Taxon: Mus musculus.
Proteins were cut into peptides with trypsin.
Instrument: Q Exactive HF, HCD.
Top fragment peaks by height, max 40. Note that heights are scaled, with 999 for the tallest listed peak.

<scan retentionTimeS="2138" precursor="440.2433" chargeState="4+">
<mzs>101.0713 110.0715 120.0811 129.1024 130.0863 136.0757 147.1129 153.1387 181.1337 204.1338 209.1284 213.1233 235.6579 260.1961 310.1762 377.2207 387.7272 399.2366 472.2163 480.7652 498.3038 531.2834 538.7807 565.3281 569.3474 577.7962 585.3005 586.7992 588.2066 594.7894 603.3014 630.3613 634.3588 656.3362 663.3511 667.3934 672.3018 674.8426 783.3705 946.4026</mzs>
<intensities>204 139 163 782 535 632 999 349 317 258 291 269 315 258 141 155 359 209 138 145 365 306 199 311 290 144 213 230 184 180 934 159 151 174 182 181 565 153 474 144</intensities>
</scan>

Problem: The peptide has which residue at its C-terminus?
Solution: Lysine, written K.

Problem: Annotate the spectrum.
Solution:
101.0713 → Imm-Q
129.1024 → y1-H2O
130.0863 → y1-NH3
147.1129 → y1
204.1338 → y2
387.7272 → y7++
399.2366 → b3
480.7652 → y9++
498.3038 → b4
531.2834 → y10++
569.3474 → b5
586.7992 → y11-NH3++

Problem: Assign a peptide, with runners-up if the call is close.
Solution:
- IREVAQTADARLTEGK - secure, 99%

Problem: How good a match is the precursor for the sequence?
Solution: The calculated value is m/z 440.2431, and the resulting error is +0.5 ppm.